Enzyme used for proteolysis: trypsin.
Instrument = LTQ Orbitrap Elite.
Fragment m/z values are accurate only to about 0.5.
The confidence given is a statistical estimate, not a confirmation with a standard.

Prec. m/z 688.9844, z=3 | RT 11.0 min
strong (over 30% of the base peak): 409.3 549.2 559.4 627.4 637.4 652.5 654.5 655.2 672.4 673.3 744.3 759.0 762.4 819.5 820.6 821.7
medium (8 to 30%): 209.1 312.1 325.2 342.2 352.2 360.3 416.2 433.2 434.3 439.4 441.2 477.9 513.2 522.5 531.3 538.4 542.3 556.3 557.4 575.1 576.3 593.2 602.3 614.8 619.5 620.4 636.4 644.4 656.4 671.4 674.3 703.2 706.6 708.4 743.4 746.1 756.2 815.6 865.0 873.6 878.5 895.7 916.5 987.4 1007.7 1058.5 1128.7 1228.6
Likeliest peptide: DGM(ox)GGDAAAPGAASTPAELPHR
Est. probability: 0.99
Lower-ranked matches: n/a
Modifications: oxidation on M3 | Molecular formula: C84H133N27O32S | Calculated monoisotopic mass: 2063.9331 Da | Precursor mass error: -0.8 ppm | Explained intensity: 45% | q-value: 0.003 | Residues whose order the peaks leave open: D1-M3, P10-G11, S14-T15, A17-E18, H21-R22
Annotation:
312.1	y2
409.3	y3
416.2	b5-H2O
434.3	b5
522.5	y4
531.3	b6-H2O
549.2	b6
602.3	b7-H2O
620.4	b7
652.5	y13++
672.4	b16++
744.3	b9-H2O
759.0	y16++
762.4	b9
819.5	y7
820.6	y7 isotope
873.6	y19++
916.5	b11
987.4	b12
1007.7	y9
1058.5	b13